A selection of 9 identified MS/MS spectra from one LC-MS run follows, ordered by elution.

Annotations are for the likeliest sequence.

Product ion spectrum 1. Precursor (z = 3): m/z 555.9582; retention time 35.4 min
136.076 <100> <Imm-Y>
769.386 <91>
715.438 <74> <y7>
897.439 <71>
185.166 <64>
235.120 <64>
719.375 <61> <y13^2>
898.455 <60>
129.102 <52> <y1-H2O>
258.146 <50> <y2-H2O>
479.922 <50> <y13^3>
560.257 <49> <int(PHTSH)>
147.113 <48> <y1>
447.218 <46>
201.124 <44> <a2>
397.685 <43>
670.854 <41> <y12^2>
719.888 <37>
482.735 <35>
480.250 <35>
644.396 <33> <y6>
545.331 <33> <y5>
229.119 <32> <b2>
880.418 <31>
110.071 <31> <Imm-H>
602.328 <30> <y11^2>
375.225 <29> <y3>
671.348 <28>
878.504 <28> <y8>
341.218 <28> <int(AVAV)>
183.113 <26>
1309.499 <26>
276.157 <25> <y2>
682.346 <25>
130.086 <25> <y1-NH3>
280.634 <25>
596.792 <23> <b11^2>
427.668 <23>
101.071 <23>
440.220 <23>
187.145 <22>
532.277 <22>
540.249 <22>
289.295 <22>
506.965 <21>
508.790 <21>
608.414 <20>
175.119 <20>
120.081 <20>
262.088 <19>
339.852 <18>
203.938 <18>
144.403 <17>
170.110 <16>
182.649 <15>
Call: IDPHTSHYAVAVVEK, confident

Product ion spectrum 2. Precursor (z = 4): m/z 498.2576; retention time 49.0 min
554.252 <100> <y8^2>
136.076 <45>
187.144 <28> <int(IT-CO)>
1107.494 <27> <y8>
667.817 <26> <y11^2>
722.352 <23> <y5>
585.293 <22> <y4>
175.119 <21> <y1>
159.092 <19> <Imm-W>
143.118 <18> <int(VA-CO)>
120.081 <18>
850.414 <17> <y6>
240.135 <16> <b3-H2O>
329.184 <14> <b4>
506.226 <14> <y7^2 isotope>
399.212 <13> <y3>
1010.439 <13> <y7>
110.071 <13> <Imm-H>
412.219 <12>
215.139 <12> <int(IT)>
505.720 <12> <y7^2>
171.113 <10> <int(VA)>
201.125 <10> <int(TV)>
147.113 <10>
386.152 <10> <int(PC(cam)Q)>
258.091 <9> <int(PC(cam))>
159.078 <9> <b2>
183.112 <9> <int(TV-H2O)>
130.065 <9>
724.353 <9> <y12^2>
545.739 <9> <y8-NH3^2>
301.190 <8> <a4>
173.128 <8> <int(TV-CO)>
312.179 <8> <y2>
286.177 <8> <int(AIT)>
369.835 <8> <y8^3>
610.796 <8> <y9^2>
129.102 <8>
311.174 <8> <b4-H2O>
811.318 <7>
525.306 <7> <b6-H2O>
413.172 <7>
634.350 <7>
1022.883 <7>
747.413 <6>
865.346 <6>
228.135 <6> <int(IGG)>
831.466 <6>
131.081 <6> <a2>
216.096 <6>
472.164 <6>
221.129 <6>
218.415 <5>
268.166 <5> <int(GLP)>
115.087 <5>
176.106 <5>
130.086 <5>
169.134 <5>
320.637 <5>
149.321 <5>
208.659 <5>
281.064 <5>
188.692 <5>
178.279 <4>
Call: GTVAITIGGLPC(cam)QHWSHR, confident

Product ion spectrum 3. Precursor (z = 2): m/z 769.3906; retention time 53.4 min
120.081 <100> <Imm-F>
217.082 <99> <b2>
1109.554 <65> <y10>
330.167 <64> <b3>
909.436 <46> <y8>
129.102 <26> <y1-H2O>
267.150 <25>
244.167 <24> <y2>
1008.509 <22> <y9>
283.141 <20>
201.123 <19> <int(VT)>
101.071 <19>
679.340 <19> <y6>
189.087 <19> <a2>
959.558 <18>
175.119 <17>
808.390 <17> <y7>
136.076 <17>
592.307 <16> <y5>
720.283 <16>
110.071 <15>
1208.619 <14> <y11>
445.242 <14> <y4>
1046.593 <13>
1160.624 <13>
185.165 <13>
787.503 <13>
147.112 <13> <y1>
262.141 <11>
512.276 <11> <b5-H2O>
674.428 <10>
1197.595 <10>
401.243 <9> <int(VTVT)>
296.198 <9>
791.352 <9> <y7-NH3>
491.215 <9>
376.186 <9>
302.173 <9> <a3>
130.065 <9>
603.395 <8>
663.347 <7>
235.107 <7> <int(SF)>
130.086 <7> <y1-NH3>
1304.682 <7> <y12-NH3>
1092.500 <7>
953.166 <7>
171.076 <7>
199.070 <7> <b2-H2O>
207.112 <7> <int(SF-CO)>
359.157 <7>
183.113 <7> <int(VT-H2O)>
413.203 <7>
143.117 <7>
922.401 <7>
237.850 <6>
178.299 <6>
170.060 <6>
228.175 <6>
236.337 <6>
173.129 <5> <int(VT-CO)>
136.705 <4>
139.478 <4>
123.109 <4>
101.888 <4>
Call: SELVTVTESFSNPK, confident

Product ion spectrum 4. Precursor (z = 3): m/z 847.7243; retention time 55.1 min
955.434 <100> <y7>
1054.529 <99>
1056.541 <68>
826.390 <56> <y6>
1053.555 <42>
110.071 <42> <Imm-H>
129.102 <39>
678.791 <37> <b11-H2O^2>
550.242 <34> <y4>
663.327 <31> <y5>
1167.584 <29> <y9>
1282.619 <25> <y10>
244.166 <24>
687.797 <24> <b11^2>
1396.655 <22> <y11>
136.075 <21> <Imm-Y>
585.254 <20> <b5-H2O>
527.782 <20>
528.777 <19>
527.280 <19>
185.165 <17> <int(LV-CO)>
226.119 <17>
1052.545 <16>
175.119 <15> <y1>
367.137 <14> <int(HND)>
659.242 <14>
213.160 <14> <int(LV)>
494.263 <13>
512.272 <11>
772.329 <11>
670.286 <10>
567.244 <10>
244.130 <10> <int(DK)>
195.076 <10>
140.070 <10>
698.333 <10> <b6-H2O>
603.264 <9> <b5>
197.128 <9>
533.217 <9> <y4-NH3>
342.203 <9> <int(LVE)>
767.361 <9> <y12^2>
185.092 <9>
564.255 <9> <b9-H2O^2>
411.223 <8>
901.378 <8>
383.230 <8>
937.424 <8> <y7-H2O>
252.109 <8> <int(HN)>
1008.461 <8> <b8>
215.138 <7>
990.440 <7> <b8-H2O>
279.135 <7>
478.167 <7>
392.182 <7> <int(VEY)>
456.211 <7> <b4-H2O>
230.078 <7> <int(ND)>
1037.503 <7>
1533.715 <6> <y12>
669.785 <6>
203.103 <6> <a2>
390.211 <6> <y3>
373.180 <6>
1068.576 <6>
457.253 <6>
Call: ETDKEIYEHNDLVEYIC(cam)NTR, confident

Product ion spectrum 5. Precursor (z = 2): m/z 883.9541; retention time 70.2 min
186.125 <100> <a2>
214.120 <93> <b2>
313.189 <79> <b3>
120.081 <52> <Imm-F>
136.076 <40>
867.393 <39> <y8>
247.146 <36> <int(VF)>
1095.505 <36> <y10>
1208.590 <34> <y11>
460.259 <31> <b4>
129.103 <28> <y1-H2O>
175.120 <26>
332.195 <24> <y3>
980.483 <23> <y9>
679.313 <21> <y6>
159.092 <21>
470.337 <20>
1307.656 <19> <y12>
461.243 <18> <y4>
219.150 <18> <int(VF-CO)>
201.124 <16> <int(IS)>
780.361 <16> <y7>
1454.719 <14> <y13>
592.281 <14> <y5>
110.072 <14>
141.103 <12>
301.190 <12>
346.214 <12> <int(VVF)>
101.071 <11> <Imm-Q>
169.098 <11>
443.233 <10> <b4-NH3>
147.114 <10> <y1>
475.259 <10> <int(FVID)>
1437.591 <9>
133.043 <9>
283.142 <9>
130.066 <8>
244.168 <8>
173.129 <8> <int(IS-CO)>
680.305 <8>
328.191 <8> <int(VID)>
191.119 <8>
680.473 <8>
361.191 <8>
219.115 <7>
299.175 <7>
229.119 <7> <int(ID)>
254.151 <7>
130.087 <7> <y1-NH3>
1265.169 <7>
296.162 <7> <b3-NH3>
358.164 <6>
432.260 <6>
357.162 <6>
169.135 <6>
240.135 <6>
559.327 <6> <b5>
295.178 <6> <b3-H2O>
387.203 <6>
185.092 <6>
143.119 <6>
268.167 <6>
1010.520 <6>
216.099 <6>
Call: NVVFVIDISTSMEGQK, confident

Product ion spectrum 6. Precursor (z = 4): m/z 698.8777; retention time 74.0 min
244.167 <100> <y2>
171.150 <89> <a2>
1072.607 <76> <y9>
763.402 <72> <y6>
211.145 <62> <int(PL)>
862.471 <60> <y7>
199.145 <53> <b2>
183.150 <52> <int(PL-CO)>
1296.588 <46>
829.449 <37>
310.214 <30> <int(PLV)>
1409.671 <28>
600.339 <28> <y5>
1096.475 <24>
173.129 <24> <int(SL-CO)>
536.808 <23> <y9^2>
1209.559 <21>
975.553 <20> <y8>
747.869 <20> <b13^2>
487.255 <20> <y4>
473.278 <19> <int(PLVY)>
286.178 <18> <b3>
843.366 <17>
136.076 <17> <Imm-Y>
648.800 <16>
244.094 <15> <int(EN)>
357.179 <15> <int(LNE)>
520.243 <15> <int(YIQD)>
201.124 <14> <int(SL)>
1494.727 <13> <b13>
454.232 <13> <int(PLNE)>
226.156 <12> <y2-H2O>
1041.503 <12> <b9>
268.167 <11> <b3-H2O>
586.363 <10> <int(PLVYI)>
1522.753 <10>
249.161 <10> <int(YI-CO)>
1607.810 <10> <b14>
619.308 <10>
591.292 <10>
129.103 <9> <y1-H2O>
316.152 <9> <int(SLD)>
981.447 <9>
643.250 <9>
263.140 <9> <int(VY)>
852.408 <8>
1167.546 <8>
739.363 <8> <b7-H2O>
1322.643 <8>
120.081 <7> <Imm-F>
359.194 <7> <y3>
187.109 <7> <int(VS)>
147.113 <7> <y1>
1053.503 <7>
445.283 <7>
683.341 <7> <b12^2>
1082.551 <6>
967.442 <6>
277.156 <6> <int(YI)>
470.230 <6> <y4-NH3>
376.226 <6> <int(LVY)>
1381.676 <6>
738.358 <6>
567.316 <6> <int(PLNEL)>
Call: VVSLDENFHPLNELIPLVYIQDPK, confident

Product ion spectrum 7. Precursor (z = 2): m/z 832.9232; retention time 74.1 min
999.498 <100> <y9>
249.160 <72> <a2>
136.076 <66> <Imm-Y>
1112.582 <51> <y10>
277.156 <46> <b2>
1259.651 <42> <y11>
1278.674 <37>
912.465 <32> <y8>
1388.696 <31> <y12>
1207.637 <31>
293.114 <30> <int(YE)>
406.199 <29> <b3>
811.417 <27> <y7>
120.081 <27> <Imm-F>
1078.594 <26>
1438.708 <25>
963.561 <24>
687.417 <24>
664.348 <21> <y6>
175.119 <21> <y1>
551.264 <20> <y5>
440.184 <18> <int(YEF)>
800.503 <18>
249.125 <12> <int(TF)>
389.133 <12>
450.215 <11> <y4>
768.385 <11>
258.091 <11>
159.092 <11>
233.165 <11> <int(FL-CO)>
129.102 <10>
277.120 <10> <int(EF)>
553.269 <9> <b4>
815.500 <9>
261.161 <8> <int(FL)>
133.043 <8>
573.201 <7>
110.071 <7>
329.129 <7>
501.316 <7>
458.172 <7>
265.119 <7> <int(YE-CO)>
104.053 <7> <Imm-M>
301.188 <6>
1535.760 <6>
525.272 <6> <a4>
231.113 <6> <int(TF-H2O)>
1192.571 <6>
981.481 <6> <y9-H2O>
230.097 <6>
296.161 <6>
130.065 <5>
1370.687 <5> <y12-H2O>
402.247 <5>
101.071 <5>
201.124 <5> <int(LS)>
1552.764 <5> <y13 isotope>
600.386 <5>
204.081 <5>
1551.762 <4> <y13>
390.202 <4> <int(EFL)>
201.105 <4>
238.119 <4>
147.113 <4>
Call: IYEFLSTFITSGMR, confident

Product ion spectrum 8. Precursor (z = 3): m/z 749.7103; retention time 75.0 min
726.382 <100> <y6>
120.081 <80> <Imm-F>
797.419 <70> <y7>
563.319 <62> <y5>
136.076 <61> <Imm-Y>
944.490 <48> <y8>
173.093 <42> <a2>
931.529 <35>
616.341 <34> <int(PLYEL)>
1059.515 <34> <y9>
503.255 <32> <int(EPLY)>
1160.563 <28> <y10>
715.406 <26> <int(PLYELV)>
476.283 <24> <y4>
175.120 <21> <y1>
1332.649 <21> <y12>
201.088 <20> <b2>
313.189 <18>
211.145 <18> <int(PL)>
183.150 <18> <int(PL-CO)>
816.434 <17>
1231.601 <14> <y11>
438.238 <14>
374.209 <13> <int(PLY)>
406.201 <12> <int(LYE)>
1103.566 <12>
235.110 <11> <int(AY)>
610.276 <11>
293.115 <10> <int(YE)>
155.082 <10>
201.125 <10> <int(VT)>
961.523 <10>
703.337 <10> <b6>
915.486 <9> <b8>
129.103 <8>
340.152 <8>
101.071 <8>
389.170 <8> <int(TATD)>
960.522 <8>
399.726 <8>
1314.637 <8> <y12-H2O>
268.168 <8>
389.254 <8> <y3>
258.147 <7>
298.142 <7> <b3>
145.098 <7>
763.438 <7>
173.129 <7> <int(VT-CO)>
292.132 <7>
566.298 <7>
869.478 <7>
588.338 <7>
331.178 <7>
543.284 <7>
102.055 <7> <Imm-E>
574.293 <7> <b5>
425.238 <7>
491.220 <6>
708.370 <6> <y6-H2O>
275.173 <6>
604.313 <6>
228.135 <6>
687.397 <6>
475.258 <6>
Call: AEPLYELVTATDFAYSSTIR, confident

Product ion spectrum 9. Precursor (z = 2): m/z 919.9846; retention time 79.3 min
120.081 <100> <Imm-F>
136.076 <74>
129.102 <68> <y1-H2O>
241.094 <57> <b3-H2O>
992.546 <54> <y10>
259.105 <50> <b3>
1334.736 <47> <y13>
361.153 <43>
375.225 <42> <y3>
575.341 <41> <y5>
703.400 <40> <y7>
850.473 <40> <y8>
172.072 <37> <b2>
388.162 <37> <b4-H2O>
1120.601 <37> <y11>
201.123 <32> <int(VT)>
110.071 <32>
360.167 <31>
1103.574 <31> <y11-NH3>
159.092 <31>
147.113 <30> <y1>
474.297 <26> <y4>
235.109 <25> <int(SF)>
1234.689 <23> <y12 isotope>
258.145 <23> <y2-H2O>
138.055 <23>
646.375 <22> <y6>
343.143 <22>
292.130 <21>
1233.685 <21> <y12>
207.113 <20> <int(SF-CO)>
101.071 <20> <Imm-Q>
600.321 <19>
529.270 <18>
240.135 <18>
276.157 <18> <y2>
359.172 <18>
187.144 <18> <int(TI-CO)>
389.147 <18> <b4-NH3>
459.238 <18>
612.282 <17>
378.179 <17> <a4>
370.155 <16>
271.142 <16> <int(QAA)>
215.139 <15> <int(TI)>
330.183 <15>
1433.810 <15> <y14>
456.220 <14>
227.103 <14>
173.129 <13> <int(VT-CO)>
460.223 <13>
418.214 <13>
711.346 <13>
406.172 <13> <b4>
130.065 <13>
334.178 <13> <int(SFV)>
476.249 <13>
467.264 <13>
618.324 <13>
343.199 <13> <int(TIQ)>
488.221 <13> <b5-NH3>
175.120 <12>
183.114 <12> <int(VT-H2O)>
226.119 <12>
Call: GNSFVTIQAAFGATVVEK, confident

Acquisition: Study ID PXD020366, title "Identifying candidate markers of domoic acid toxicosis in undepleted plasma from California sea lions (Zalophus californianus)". Sample organism: Zalophus californianus. Plasma diluted, reduced (DTT), alkylated (chloroacetamide), LysC/trypsin digested, C18 spin-column cleanup; nanoLC C18 65 min gradient on Orbitrap Fusion Lumos, positive mode, data-dependent HCD, high-resolution MS1 and MS2, label-free MS1 quantification. Recorded for this sample: material: plasma, undepleted. For digestion, trypsin was used. Tandem mass spectra were obtained on Orbitrap Fusion Lumos.